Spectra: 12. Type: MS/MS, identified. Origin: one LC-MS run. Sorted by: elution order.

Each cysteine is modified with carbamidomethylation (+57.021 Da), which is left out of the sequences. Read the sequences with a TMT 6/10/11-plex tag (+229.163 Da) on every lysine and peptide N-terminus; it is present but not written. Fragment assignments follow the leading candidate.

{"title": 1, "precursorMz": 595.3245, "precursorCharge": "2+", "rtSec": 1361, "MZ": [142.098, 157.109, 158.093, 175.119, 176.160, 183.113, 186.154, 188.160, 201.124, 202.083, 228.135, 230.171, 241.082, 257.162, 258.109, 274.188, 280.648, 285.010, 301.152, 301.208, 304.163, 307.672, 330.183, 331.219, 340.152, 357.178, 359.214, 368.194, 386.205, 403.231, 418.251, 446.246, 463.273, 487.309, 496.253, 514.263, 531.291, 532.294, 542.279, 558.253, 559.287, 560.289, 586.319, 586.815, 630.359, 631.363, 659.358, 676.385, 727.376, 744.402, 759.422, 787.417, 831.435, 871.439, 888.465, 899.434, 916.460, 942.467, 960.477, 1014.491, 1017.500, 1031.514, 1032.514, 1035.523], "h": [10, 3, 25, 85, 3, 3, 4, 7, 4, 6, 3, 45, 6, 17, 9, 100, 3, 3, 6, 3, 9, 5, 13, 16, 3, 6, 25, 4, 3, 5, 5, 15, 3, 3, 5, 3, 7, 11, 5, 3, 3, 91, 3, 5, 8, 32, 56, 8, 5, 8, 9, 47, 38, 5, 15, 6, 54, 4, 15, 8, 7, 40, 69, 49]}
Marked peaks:
y1-H2O	157.109
y1-NH3	158.093
y1	175.119
int. SN	202.083
int. VQ	228.135
whole tag	230.171
y2-NH3	257.162
int. QE	258.109
y2	274.188
int. SNV	301.152
a1	331.219
int. VQE	357.178
b1	359.214
y3-NH3	386.205
y3	403.231
a2	418.251
b2	446.246
y4-NH3	514.263
y4	531.291
a3	532.294
b3-H2O	542.279
b3	560.289
p-H2O 2+	586.319
p-NH3 2+	586.815
y5	630.359
a4	631.363
b4	659.358
y6-NH3	727.376
y6	744.402
a5	759.422
b5	787.417
y7	831.435
a6	888.465
b6-NH3	899.434
b6	916.460
Putative peptide: ESNVQEVR
Estimated confidence: secure
Next best: none found
Formula: C46[13C]4H85N14[15N]O18; Measured neutral mass: 1188.634 Da

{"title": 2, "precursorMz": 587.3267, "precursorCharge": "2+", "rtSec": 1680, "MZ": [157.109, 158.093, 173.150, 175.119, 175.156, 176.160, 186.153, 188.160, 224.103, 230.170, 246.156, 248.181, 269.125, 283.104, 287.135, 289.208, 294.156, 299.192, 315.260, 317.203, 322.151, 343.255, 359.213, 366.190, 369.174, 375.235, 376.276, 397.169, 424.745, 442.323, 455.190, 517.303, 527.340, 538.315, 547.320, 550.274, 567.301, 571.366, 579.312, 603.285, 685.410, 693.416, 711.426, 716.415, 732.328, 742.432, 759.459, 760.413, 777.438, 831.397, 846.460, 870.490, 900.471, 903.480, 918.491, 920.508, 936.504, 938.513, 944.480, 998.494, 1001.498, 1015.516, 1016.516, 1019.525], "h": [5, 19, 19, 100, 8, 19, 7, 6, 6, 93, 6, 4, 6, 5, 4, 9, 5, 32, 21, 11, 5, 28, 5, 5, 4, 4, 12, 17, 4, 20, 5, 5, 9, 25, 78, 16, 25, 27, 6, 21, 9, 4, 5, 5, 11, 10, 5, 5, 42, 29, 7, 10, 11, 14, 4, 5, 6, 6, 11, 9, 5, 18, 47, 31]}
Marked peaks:
y1-H2O	157.109
y1-NH3	158.093
y1	175.119
whole tag	230.170
y2-NH3	287.135
a1	315.260
b1	343.255
b2	442.323
b3	571.366
y5	603.285
b4	685.410
y6	732.328
b5	742.432
y7	831.397
b6	870.490
Putative peptide: IVENGQER
Estimated confidence: secure
Next best: none found
Formula: C46[13C]4H85N14[15N]O17; Measured neutral mass: 1172.639 Da

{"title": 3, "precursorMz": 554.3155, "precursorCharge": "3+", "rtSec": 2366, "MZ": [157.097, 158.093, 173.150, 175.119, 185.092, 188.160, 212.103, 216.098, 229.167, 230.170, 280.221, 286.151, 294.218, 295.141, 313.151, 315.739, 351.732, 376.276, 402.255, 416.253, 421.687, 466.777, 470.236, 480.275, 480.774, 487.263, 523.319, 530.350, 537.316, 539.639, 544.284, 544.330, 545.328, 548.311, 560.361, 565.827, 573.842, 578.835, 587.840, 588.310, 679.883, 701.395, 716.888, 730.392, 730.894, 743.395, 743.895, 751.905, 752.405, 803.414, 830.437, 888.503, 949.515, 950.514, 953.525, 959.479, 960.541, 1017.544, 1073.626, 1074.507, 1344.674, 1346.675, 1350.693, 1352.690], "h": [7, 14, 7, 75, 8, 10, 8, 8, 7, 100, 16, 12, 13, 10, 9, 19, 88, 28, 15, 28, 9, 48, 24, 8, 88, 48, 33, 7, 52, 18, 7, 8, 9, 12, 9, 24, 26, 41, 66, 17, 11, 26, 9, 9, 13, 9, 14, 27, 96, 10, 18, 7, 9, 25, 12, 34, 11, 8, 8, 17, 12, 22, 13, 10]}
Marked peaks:
int. PS-CO	157.097
y1-NH3	158.093
y1	175.119
int. PS	185.092
int. SQ	216.098
whole tag	230.170
y2-NH3	286.151
b1 2+	294.218
int. PSQ-H2O	295.141
int. PSQ	313.151
b2 2+	351.732
b3 2+	416.253
y4-NH3	470.236
b4 2+	480.774
y4	487.263
b5 2+	537.316
p-H2O 3+	548.311
b6-H2O 2+	578.835
b6 2+	587.840
y5	588.310
b8 2+	679.883
y6	701.395
y7	830.437
y8	959.479
b4	960.541
b5	1073.626
y9	1074.507
Putative peptide: KDEELTPSQR
Estimated confidence: secure
Next best: none found
Formula: C65[13C]8H123N17[15N]2O24; Measured neutral mass: 1659.925 Da

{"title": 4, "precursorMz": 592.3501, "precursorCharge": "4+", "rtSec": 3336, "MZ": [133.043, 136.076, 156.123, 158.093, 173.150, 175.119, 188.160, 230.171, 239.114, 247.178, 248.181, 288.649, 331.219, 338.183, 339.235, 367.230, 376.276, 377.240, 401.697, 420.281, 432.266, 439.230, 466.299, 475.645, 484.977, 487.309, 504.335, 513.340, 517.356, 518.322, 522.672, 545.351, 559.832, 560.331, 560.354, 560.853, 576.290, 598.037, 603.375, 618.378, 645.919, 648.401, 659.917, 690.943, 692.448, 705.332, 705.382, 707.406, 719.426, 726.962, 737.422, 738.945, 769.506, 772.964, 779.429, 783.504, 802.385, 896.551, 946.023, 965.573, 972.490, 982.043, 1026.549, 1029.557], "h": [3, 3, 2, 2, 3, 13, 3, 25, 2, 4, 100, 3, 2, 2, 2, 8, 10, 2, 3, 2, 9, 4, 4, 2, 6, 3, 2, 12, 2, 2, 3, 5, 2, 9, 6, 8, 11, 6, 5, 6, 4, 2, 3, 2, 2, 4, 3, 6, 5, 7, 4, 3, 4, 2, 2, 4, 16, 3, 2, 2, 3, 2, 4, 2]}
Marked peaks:
imm. C(cam)	133.043
whole tag	230.171
b1	331.219
y1	376.276
b2	432.266
y2-NH3	487.309
y2	504.335
a3	517.356
b3	545.351
b6 2+	560.331
y4	618.378
b4	705.382
y5	719.426
Putative peptide: TTICGKGLSATVTGGQK
Estimated confidence: probable
Next best: none found
Formula: C93[13C]12H183N24[15N]3O31S; Measured neutral mass: 2365.371 Da

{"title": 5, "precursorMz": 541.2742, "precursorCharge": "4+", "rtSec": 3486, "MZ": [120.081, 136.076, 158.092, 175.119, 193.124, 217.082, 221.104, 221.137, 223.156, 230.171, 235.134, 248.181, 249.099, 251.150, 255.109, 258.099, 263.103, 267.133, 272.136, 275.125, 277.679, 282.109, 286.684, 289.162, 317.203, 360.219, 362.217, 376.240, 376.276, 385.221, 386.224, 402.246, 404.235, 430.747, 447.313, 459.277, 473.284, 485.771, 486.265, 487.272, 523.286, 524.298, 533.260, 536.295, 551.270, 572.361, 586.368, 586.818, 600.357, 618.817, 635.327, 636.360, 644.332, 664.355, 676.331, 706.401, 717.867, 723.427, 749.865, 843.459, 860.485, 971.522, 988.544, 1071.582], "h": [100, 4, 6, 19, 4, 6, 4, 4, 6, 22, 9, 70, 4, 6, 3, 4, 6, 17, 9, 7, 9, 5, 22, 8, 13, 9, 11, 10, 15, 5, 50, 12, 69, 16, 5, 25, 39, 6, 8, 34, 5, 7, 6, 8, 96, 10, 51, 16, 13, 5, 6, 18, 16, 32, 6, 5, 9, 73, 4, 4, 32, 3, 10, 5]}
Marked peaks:
imm. F	120.081
y1-NH3	158.092
y1	175.119
int. DT	217.082
int. HL-CO	223.156
whole tag	230.171
int. HL	251.150
int. FD	263.103
y2-NH3	272.136
int. HH	275.125
y2	289.162
b1	317.203
y6 2+	362.217
a2	376.240
y3-NH3	385.221
b2-H2O	386.224
y3	402.246
b2	404.235
y7 2+	430.747
y4	473.284
y8-NH3 2+	486.265
b3-CH4SO	487.272
b3-H2O	533.260
b3	551.270
y5	586.368
y10-CH4SO 2+	586.818
b4-CH4SO	600.357
y10 2+	618.817
a4	636.360
y11-CH4SO 2+	644.332
b4	664.355
y11 2+	676.331
y6-NH3	706.401
y12-CH4SO 2+	717.867
y6	723.427
y12 2+	749.865
y7-NH3	843.459
y7	860.485
y8-NH3	971.522
y8	988.544
y9-CH4SO	1071.582
Putative peptide: SSM(ox)LFDTM(ox)QHHLALNR
Estimated confidence: secure
Next best: none found
Formula: C89[13C]4H149N26[15N]O28S2; Measured neutral mass: 2161.068 Da

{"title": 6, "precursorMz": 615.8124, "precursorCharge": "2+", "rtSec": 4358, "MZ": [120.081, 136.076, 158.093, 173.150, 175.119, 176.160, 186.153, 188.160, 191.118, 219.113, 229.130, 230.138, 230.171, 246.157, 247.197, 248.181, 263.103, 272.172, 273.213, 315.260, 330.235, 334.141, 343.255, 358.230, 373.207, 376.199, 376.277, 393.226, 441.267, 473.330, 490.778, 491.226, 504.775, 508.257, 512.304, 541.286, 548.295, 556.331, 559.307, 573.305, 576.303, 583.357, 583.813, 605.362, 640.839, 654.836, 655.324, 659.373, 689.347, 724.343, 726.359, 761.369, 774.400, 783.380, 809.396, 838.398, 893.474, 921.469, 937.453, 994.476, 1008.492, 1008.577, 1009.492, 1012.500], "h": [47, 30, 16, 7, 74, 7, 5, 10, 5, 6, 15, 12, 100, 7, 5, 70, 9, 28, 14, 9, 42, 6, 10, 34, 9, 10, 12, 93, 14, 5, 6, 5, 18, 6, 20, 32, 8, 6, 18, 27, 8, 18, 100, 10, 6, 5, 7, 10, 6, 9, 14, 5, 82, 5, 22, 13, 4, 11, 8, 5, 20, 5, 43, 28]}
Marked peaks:
imm. F	120.081
y1-NH3	158.093
y1	175.119
y2-NH3	229.130
whole tag	230.171
y2	246.157
a1	330.235
int. AFD	334.141
b1	358.230
y3-NH3	376.199
y3	393.226
b2-CH4SO	441.267
y4-NH3	491.226
y4	508.257
b3-CH4SO	512.304
b3	576.303
p-CH4SO 2+	583.813
y5	655.324
b4-CH4SO	659.373
y6	726.359
b5-CH4SO	774.400
y7-CH4SO	809.396
b5	838.398
b6-CH4SO	921.469
Putative peptide: QM(ox)AFDFAR
Estimated confidence: secure
Next best: none found
Formula: C52[13C]4H84N13[15N]O15S; Measured neutral mass: 1229.610 Da

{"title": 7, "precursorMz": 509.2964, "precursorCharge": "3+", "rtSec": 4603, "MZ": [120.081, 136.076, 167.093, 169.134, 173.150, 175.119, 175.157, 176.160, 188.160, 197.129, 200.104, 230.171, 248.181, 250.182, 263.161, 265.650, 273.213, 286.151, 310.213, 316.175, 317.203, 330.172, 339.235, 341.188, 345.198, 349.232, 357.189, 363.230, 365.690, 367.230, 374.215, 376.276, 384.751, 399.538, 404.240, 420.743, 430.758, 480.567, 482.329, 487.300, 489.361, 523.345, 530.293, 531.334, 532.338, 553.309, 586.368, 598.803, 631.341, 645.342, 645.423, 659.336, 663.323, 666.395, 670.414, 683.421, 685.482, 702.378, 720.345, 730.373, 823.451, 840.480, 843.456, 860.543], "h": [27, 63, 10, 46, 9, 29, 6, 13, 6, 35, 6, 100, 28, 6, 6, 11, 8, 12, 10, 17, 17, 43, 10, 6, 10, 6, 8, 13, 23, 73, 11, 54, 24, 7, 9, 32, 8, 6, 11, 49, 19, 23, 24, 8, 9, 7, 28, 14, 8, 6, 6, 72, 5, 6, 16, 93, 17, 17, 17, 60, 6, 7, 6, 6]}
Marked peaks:
imm. Y	136.076
int. PV-CO	169.134
y1	175.119
int. PV	197.129
int. AQ	200.104
whole tag	230.171
b2 2+	265.650
y2-NH3	286.151
int. IPV	310.213
b3 2+	330.172
a1	339.235
y3-NH3	357.189
b4 2+	365.690
b1	367.230
y3	374.215
y4	487.300
b2	530.293
y5	586.368
a3	631.341
b3	659.336
y6-NH3	666.395
y6	683.421
a4	702.378
b4	730.373
b5	843.456
Putative peptide: HYEAIPVLAQR
Estimated confidence: secure
Next best: none found
Formula: C67[13C]4H113N18[15N]O18; Measured neutral mass: 1524.867 Da

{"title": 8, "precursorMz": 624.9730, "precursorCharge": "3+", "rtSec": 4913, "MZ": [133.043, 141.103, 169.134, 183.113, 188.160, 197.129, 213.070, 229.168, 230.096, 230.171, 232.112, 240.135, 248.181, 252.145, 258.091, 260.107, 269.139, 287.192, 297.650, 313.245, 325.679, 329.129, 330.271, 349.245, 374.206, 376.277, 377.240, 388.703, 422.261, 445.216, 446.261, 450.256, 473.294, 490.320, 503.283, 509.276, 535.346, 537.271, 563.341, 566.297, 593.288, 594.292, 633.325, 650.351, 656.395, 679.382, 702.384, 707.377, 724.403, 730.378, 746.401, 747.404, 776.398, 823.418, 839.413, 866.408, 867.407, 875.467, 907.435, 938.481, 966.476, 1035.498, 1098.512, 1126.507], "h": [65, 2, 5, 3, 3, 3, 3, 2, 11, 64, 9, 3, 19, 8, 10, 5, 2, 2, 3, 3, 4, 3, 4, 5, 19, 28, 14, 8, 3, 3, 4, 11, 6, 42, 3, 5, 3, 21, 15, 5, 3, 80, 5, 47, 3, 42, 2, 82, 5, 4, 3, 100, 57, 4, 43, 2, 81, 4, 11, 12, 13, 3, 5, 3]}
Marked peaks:
imm. C(cam)	133.043
int. CP-CO	230.096
whole tag	230.171
int. CV-CO	232.112
int. CP	258.091
int. CV	260.107
y3 2+	325.679
a1	349.245
y4 2+	374.206
y1	376.277
b1	377.240
y2-NH3	473.294
y2	490.320
a2	509.276
b2	537.271
a3	566.297
b3	594.292
y3-NH3	633.325
y3	650.351
a4	679.382
b4	707.377
y4-NH3	730.378
y4	747.404
a5	839.413
b5	867.407
y5	907.435
a6	938.481
b6	966.476
a7	1098.512
b7	1126.507
Putative peptide: FCGLCVCPCNK
Estimated confidence: secure
Next best: none found
Formula: C73[13C]8H131N19[15N]2O21S4; Measured neutral mass: 1871.897 Da

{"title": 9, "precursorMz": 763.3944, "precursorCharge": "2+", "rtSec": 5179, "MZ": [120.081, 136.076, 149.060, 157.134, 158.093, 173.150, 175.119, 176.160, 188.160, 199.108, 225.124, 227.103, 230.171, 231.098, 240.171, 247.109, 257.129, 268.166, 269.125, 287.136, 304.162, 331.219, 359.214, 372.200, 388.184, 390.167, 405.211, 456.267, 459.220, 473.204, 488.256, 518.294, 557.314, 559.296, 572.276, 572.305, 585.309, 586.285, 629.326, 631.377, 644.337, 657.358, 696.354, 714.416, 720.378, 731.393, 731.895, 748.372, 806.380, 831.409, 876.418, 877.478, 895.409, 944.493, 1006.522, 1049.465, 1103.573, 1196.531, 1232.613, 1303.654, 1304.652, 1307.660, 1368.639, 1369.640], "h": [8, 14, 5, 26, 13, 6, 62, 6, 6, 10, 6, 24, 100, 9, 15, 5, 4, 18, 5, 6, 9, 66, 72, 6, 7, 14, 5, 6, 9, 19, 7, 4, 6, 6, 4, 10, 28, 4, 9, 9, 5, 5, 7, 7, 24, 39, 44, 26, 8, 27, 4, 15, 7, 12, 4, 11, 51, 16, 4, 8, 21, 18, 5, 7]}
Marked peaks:
imm. Y	136.076
y1-NH3	158.093
y1	175.119
whole tag	230.171
y2-NH3	287.136
y2	304.162
a1	331.219
b1	359.214
y3-NH3	388.184
int. PEY	390.167
y3	405.211
b2	456.267
y4	518.294
a3	557.314
b3	585.309
y5	631.377
y6-CH4SO	714.416
a4	720.378
p-CH4SO 2+	731.393
p-CH4SO 2+ isotope	731.895
b4	748.372
b5-CH4SO	831.409
y7-CH4SO	877.478
b5	895.409
b6-CH4SO	944.493
y8-CH4SO	1006.522
b7-H2O	1103.573
Putative peptide: EPEYM(ox)LLTER
Estimated confidence: secure
Next best: none found
Formula: C64[13C]4H109N14[15N]O22S; Measured neutral mass: 1524.774 Da

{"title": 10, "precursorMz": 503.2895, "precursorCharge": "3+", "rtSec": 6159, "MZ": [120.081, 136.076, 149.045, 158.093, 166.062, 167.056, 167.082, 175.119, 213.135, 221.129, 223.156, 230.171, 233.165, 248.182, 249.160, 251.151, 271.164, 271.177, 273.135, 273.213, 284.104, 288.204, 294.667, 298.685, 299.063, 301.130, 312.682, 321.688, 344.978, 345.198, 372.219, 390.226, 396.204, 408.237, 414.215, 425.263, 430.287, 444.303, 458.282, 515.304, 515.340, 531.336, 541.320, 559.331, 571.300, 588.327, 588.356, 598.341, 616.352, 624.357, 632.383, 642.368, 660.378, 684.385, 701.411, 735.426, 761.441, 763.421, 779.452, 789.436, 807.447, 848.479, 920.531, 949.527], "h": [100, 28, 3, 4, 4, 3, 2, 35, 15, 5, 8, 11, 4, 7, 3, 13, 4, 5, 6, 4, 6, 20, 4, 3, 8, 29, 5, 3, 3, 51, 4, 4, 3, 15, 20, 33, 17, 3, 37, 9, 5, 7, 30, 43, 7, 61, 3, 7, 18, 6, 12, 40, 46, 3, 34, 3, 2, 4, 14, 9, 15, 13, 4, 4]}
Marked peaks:
imm. F	120.081
imm. Y	136.076
y1-NH3	158.093
y1	175.119
y3 2+	213.135
int. HL-CO	223.156
whole tag	230.171
int. HL	251.151
y2-NH3	271.177
int. YH-CO	273.135
y2	288.204
y4 2+	294.667
int. YH	301.130
b1	345.198
y3-NH3	408.237
int. LYH	414.215
y3	425.263
a2	430.287
b2	458.282
a3	531.336
b3-H2O	541.320
b3	559.331
y4-NH3	571.300
y4	588.327
a4	632.383
b4-H2O	642.368
b4	660.378
y5-NH3	684.385
y5	701.411
a5	779.452
b5-H2O	789.436
b5	807.447
y6	848.479
b6	920.531
y7	949.527
Putative peptide: DLTTFLYHLR
Estimated confidence: secure
Next best: none found
Formula: C68[13C]4H111N16[15N]O18; Measured neutral mass: 1506.847 Da

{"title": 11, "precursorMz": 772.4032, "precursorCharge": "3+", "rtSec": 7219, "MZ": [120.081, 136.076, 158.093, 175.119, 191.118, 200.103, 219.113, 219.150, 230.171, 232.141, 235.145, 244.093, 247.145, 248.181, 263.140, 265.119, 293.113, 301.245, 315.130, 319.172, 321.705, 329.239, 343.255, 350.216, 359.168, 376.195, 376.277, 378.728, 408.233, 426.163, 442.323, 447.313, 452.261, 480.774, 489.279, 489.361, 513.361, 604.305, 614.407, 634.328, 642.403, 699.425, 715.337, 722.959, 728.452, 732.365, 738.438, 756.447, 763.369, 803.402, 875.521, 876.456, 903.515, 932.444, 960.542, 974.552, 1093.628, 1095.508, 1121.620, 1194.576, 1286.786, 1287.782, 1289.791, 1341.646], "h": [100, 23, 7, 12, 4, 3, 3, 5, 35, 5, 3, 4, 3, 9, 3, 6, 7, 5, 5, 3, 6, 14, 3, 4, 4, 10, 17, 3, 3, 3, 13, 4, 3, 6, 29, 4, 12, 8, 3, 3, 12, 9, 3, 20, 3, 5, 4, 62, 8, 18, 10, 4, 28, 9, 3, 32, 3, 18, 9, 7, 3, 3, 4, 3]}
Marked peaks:
imm. F	120.081
imm. Y	136.076
y1-NH3	158.093
y1	175.119
int. FA-CO	191.118
int. AQ	200.103
int. FA	219.113
int. FV-CO	219.150
whole tag	230.171
y2	232.141
int. VY-CO	235.145
int. QD	244.093
int. FV	247.145
int. VY	263.140
int. YE-CO	265.119
int. YE	293.113
a1	301.245
int. AQD	315.130
y3	319.172
b1	329.239
y4-NH3	359.168
y4	376.195
b2	442.323
y5	489.279
b3	513.361
y6	604.305
a4	614.407
b4	642.403
b5	699.425
y7-NH3	715.337
a6	728.452
y7	732.365
b6-H2O	738.438
b6	756.447
y8	803.402
a7	875.521
b7	903.515
y9	932.444
b8	974.552
a9	1093.628
y10	1095.508
b9	1121.620
y11	1194.576
y12	1341.646
Putative peptide: VLAEGGFAFVYEAQDLGSGR
Estimated confidence: secure
Next best: none found
Formula: C102[13C]4H160N25[15N]O32; Measured neutral mass: 2314.188 Da

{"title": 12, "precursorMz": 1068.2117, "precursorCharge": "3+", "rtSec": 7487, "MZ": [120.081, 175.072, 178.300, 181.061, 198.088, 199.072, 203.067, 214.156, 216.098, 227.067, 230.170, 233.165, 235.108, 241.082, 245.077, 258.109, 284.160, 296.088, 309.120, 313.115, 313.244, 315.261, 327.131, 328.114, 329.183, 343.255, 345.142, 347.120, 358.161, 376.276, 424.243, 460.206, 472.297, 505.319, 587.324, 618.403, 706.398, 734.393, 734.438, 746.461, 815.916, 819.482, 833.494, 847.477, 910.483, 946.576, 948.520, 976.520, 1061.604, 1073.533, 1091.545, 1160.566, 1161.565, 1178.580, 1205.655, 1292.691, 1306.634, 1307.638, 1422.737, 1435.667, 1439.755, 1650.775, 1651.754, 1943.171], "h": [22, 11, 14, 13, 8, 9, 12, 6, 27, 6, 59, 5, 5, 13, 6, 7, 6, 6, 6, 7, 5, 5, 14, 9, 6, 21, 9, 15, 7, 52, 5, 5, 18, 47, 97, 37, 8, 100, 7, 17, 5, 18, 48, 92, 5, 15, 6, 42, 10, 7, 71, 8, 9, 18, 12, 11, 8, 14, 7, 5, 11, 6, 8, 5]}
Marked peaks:
imm. F	120.081
int. DS-CO	175.072
int. SQ-H2O	198.088
int. DS	203.067
int. SQ	216.098
int. ED-H2O	227.067
whole tag	230.170
int. FS	235.108
int. ED	245.077
int. QE	258.109
a1	315.261
int. SQE-H2O	327.131
int. SQI	329.183
b1	343.255
int. SQE	345.142
int. SGSD	347.120
int. LED	358.161
y1	376.276
b2	472.297
y2	505.319
b3	587.324
y3	618.403
a4	706.398
b4	734.393
y4	746.461
a5	819.482
y5	833.494
b5	847.477
y6	946.576
a6	948.520
b6	976.520
y7	1061.604
b7-H2O	1073.533
b7	1091.545
b8-H2O	1160.566
b8-H2O isotope	1161.565
b8	1178.580
y9	1205.655
y10	1292.691
b9	1306.634
y11-NH3	1422.737
b10	1435.667
y11	1439.755
b12	1650.775
Putative peptide: LEDFLEDSQESQIFSGSDISQLEK
Estimated confidence: secure
Next best: none found
Formula: C134[13C]8H222N30[15N]2O51; Measured neutral mass: 3201.613 Da

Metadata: Sampled organism(s): Mus musculus. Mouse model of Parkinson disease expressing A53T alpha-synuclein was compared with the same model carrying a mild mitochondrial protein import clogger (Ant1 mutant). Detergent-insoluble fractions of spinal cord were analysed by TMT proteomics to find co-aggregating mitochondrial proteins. The sample: material: spinal cord, Triton X-100 insoluble fraction; extract: 0.5% Triton X-100 insoluble fraction. The protease used was trypsin. Run on Orbitrap Fusion Lumos.